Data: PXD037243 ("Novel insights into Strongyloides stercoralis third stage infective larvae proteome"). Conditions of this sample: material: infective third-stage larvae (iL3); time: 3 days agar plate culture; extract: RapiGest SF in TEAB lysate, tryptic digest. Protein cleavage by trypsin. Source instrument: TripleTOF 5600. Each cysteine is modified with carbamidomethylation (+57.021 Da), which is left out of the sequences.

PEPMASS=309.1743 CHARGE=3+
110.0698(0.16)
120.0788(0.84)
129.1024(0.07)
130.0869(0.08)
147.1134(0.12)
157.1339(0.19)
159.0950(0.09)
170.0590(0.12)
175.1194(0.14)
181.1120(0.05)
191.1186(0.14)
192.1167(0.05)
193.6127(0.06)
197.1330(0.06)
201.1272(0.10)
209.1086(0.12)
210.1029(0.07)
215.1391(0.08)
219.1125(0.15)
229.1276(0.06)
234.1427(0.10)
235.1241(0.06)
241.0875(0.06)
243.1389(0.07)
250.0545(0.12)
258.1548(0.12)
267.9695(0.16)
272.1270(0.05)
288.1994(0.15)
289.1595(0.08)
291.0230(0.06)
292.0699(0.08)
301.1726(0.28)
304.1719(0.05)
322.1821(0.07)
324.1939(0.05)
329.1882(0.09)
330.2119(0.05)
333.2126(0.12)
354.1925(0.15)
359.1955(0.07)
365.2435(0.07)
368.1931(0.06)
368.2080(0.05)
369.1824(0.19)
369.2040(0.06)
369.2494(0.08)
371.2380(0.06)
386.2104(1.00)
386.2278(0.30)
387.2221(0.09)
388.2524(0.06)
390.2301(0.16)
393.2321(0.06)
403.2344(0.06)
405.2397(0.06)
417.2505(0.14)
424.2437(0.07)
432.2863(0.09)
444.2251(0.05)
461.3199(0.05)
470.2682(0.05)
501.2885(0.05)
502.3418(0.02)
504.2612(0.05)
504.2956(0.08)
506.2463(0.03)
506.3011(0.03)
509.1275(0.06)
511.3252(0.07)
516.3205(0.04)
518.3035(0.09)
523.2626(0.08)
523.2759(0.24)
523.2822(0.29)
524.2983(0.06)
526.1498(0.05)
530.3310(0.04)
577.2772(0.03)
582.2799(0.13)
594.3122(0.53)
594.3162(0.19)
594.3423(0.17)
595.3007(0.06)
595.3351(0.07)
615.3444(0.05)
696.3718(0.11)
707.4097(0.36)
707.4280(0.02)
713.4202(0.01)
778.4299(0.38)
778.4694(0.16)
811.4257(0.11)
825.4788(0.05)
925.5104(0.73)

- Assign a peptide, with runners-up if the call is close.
  * FAIAHPNR, 99%

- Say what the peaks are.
  110.0698: immonium H; 120.0788: immonium F; 175.1194: y1; 191.1186: a2; 193.6127: y3^2+; 219.1125: b2; 289.1595: y2; 369.1824: y3-17; 386.2104: y3; 403.2344: b4; 506.2463: y4-17; 523.2759: y4; 577.2772: y5-17; 594.3122: y5; 778.4299: y7

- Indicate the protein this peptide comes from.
  AB hydrolase-1 domain-containing protein (A0A0K0E1X3), residues 123 to 130.